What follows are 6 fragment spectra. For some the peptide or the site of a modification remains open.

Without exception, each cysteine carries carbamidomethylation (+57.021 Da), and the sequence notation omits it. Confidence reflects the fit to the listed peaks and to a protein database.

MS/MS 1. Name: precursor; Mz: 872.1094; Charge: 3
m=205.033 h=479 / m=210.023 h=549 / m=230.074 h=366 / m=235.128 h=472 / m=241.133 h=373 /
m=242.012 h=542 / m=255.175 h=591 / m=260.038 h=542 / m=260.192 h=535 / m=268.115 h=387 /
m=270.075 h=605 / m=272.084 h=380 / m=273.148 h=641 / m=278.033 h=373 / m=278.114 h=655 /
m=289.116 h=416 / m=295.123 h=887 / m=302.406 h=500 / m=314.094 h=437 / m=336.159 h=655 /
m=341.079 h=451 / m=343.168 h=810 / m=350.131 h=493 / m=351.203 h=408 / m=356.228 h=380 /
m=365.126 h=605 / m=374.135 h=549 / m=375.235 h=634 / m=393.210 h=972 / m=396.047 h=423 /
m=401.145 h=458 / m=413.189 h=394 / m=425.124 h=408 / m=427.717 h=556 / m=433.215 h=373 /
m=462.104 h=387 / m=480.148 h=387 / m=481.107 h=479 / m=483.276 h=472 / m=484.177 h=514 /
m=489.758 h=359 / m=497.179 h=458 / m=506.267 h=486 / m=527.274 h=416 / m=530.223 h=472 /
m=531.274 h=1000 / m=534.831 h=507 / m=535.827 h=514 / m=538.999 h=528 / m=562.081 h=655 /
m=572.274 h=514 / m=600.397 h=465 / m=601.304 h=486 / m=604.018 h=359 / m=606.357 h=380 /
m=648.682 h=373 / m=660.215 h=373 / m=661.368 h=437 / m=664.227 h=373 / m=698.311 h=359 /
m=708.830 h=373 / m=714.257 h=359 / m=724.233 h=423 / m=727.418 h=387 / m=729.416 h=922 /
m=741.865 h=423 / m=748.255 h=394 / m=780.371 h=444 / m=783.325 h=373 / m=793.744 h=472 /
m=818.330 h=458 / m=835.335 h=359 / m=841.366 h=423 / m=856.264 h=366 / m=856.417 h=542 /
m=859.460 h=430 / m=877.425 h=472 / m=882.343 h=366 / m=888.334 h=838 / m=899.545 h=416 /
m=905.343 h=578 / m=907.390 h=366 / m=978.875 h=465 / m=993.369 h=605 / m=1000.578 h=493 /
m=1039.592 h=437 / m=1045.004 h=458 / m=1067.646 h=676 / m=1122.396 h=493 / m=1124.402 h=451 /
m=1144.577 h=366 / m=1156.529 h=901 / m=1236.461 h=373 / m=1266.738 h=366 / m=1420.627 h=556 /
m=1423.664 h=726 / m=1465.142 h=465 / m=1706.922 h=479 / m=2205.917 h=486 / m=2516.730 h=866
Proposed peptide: SSDTSEEEQELLQAPAADIINIIK
Certainty: 65%
Other contenders: something else [35%]
What each peak is:
* 260.19 = y2+
* 272.08 = b3-H2O+
* 600.40 = y5+
* 899.55 = y8+
* 993.37 = b9+
* 1067.65 = y10+
* 1122.40 = b10+
* 1266.74 = y12+

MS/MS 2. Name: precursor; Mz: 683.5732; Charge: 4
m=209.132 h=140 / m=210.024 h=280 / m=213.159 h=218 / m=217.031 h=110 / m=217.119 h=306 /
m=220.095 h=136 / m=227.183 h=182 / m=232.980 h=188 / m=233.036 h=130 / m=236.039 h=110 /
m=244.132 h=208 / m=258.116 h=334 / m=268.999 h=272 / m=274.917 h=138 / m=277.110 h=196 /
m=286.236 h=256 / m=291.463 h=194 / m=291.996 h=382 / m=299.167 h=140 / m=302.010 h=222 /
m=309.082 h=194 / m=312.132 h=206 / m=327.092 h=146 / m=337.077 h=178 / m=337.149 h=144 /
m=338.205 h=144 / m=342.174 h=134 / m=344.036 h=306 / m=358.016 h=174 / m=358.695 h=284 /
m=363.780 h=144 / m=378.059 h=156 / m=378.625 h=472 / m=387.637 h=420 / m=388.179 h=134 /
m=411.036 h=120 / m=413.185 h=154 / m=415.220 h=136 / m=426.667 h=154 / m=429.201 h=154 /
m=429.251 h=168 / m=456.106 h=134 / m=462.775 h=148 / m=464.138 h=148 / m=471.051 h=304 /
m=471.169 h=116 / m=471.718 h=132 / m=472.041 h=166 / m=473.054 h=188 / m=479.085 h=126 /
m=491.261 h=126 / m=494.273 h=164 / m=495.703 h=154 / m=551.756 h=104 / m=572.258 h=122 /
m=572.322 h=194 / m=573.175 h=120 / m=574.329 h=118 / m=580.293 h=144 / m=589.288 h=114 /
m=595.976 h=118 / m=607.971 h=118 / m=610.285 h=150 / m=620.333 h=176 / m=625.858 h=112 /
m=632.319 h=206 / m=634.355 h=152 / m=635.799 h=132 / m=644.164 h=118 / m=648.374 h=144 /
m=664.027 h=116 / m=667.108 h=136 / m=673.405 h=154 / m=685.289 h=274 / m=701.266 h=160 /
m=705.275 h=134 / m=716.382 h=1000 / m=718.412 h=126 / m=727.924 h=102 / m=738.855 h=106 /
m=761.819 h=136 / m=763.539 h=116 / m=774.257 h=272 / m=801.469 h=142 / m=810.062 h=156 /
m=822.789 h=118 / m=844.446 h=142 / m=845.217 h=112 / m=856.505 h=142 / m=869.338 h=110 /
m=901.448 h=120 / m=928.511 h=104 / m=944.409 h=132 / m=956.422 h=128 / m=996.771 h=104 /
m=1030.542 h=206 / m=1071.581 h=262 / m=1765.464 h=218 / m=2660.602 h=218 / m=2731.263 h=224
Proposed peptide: NDDNNNSINFFEIYNSLPTLEEK at M+1
Certainty: 55%
Other contenders: something else [45%]
What each peak is:
* 327.09 = b3-H2O+
* 358.70 = y6++
* 388.18 = y3-NH3+
* 716.38 = y6+
* 774.26 = b7+
* 869.34 = b8-H2O+
* 1030.54 = y9+

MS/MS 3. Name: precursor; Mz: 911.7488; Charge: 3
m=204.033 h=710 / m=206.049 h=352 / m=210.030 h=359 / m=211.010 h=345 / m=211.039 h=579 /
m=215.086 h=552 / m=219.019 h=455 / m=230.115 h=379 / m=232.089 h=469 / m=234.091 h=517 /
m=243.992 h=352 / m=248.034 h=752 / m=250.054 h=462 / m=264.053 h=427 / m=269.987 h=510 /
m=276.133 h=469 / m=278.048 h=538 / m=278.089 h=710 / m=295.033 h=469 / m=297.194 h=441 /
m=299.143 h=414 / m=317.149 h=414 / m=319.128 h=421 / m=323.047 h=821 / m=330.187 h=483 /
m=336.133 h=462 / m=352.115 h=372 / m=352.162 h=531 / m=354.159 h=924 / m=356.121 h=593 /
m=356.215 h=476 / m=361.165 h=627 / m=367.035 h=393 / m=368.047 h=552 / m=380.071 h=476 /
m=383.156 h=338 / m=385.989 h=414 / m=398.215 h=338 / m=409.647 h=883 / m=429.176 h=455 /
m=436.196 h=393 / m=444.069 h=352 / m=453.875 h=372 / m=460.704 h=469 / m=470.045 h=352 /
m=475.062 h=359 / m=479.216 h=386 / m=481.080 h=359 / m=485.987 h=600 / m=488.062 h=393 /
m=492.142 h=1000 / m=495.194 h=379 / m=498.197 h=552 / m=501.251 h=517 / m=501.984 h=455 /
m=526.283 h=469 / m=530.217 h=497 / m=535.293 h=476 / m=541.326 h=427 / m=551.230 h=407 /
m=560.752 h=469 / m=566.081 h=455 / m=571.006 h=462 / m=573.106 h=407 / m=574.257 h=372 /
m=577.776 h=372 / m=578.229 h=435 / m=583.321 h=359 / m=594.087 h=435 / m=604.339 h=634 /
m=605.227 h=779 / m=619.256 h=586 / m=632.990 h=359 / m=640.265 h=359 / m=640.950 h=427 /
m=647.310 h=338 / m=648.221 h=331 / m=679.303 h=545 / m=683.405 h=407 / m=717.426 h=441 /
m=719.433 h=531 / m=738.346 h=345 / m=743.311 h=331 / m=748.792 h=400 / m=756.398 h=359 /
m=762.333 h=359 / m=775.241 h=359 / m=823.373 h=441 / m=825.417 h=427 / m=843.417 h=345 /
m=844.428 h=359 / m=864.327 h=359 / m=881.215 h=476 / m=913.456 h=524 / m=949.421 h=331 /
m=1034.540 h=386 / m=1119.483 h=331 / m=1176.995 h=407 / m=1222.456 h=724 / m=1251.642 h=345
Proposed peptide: CTDDISTSSGSEATTDASTQLPFNVK at M+1
Certainty: 55%
Other contenders: CTDDISTSSGSEATTDASTQ[Deamidated]LPFNVK [5%]; something else [40%]
The extra dalton could be deamidation or an isotope peak.
What each peak is (best match):
* 234.09 = a2+
* 492.14 = b4+
* 604.34 = y5+
* 605.23 = b5+
* 717.43 = y6+
* 1222.46 = b12-H2O+

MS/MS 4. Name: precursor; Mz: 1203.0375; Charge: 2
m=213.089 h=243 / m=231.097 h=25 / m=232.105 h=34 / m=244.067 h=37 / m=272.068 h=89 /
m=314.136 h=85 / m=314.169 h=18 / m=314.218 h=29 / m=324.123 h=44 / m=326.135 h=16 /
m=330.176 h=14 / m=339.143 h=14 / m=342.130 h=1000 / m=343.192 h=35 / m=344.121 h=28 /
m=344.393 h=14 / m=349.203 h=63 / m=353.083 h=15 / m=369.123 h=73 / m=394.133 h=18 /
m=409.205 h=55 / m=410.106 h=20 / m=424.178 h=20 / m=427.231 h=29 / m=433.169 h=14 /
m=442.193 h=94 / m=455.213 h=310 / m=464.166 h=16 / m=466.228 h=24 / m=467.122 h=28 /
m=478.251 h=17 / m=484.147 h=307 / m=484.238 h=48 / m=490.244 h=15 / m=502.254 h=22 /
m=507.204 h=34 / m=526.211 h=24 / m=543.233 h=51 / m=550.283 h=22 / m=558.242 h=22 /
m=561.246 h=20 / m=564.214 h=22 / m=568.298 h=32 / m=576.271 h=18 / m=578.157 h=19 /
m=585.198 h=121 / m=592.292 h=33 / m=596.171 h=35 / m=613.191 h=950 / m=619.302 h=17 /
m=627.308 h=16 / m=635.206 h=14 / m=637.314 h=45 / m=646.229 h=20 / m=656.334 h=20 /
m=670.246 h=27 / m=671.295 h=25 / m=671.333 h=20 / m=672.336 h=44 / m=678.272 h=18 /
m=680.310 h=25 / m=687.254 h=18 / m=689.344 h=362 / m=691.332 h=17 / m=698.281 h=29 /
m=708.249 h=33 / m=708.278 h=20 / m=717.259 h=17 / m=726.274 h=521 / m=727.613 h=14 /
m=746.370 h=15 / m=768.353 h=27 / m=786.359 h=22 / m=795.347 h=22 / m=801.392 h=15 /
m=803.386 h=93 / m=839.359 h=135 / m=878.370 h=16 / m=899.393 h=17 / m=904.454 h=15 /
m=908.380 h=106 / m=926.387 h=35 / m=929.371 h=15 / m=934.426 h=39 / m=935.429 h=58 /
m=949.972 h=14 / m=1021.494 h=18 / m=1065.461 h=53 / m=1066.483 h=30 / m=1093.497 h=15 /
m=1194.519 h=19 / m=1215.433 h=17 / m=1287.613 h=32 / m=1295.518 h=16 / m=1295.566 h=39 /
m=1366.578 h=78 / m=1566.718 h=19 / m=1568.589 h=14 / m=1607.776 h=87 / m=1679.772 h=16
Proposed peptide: CQ[Ammonia-loss]PDELISLATEMMNPNETTK
Certainty: 75%
Other contenders: something else [25%]
What each peak is:
* 231.10 = internal-TE
* 272.07 = b2+
* 342.13 = internal-PDE
* 349.20 = y3+
* 369.12 = b3+
* 442.19 = internal-PNET
* 455.21 = internal-PDEL
* 467.12 = b4-NH3+
* 478.25 = y4+
* 484.15 = b4+
* 568.30 = internal-PDELI
* 585.20 = a5+
* 592.29 = y5+
* 596.17 = b5-NH3+
* 613.19 = b5+
* 671.33 = y6-H2O+
* 689.34 = y6+
* 698.28 = a6+
* 708.28 = b6-H2O+
* 726.27 = b6+
* 786.36 = y7-NH3+
* 803.39 = y7+
* 839.36 = b7+
* 908.38 = b8-H2O+
* 926.39 = b8+
* 934.43 = y8+
* 1065.46 = y9+
* 1093.50 = b10-NH3+
* 1194.52 = y10+
* 1295.57 = y11+
* 1366.58 = y12+
* 1566.72 = y14+
* 1679.77 = y15+

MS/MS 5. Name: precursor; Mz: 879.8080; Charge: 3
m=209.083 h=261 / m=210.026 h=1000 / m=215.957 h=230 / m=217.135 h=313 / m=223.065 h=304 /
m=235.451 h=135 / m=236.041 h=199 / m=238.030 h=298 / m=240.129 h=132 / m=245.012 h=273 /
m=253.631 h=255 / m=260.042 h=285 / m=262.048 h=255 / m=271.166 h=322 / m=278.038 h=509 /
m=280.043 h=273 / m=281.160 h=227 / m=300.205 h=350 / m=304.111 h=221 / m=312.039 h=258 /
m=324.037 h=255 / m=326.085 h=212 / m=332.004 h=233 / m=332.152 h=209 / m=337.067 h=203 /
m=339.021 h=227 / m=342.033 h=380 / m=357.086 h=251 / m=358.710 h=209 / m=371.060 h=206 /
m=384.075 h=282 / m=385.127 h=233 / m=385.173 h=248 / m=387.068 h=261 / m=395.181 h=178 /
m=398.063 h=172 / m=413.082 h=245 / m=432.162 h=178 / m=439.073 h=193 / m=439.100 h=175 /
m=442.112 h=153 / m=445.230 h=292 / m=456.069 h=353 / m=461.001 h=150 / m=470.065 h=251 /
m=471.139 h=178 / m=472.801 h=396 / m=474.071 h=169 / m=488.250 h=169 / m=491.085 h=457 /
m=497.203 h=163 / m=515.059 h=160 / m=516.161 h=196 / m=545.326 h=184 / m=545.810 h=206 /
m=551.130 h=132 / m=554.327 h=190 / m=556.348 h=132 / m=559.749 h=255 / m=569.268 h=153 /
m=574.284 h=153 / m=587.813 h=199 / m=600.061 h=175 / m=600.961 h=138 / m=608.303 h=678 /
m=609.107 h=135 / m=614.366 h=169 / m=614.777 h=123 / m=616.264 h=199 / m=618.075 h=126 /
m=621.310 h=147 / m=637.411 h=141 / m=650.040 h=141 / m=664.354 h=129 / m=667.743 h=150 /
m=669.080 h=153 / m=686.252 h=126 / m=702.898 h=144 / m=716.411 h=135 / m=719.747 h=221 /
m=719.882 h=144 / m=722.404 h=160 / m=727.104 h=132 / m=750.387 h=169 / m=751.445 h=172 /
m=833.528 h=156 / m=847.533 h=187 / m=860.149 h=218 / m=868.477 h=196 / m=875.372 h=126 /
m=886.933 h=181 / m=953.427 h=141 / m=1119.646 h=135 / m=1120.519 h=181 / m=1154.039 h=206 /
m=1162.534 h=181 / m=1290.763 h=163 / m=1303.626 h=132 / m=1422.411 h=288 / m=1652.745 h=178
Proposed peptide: QLGKPLPLPYLNSPNSDSTPTLQR at M+1
Certainty: 25%
Other contenders: FTYFPVFKMLALFDVIVQRM[Oxidation]R [15%]; QLGKPLPLPYLN[Deamidated]SPNSDSTPTLQR [5%]; something else [55%]
What each peak is (best match):
* 281.16 = b3-H2O+
* 472.80 = b9++
* 545.33 = b10-H2O++
* 545.81 = b10-NH3++
* 554.33 = b10++
* 608.30 = y11++
* 614.37 = y5+
* 637.41 = b6+
* 702.90 = b13-NH3++
* 847.53 = b8+
* 886.93 = y16-NH3++

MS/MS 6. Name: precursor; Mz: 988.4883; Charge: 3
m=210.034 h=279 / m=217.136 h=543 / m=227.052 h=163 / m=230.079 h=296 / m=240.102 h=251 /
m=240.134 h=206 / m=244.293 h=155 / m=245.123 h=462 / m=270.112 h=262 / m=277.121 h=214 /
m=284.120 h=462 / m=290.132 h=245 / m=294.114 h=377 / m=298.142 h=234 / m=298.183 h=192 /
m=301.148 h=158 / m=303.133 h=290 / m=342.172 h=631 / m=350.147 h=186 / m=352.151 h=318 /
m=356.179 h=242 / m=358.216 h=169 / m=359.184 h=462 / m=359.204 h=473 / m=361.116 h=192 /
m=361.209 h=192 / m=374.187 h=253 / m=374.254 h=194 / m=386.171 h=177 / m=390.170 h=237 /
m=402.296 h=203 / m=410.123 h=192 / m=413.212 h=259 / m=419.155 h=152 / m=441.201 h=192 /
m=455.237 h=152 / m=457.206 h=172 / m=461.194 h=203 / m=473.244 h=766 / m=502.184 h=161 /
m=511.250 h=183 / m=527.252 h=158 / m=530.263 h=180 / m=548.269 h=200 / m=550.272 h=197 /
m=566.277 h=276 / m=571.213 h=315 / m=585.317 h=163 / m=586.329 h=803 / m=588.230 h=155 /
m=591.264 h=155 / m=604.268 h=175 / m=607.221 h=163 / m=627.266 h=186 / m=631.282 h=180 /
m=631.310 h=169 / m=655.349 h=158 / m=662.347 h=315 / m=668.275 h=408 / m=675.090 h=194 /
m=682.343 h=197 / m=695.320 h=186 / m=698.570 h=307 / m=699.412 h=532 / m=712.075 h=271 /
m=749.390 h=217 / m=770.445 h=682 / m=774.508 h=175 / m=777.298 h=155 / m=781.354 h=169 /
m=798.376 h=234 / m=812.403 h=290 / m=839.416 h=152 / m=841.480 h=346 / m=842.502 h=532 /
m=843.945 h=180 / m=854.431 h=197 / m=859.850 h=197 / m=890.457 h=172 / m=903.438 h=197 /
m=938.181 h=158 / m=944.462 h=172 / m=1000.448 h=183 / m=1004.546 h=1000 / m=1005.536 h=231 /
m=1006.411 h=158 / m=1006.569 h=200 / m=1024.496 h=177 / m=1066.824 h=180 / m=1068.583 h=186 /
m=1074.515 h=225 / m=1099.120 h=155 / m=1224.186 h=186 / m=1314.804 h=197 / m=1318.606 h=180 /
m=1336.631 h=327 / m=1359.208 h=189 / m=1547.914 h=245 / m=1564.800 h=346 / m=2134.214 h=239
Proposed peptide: LMNDNPIFEYVYGTNSVYAALLNPSR at M+2
Certainty: 75%
Other contenders: LMNDNPIFEYVYGTN[Deamidated]SVYAALLNPSR at M+1 [10%]
The extra dalton could be deamidation or an isotope peak.
What each peak is (best match):
* 217.14 = a2+
* 245.12 = y2-NH3+
* 301.15 = internal-NSV
* 342.17 = y3-NH3+
* 359.20 = y3+
* 361.12 = internal-MND
* 455.24 = y4-H2O+
* 473.24 = y4+
* 571.21 = b5-NH3+
* 586.33 = y5+
* 668.28 = b6-NH3+
* 699.41 = y6+
* 770.45 = y7+
* 781.35 = b7-NH3+
* 798.38 = b7+
* 841.48 = y8+
* 854.43 = y16-NH3++
* 1004.55 = y9+
* 1318.61 = b11-H2O+
* 1336.63 = b11+

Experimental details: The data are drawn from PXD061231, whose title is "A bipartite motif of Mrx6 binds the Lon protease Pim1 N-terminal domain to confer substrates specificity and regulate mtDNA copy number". The sample was sourced from Saccharomyces cerevisiae. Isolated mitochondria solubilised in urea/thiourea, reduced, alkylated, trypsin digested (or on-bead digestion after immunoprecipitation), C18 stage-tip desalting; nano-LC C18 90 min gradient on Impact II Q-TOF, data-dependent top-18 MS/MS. Digestion was done with trypsin. Mass spectrometer: impact II. Where isotope peaks gave a fragment's charge, it was converted to its singly charged m/z.